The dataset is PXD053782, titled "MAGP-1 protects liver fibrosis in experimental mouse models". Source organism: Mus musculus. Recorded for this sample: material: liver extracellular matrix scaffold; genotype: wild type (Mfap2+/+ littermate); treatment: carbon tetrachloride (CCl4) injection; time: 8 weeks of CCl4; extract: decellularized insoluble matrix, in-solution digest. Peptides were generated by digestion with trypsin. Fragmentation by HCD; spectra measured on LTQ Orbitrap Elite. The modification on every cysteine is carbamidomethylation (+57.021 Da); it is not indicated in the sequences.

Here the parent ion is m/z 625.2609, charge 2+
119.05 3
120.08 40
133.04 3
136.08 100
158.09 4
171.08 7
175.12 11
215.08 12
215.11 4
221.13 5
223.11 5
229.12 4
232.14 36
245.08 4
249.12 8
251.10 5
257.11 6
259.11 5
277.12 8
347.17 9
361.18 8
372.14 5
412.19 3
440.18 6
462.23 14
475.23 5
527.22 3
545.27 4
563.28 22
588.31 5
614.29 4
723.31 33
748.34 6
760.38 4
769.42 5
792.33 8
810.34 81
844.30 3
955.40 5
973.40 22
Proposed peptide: [Formyl]-TFYSCTTEGR
Posterior probability: 0.85
Modifications: formylation on the N-terminus | Elemental formula: C52H76N14O20S | Calculated monoisotopic mass: 1248.5081 Da | Error: -0.7 ppm | Backbone bonds with an ion: 8 of 9 | Protein match: Fibronectin (Fn1, P11276) | Location: 370-379 | Taxon: Mus musculus | Measured neutral mass: 1248.507 Da | Order not shown by the fragments: T1-F2
Assignments:
120.08: imm(F)
133.04: imm(C(cam))
136.08: imm(Y)
158.09: y1-17
175.12: y1
215.11: y2-17
223.11: YS-28 internal
232.14: y2
249.12: a2
251.10: YS internal
259.11: b2-18
277.12: b2
361.18: y3
412.19: a3
440.18: b3
462.23: y4
563.28: y5
723.31: y6
792.33: y7-18
810.34: y7
955.40: y8-18
973.40: y8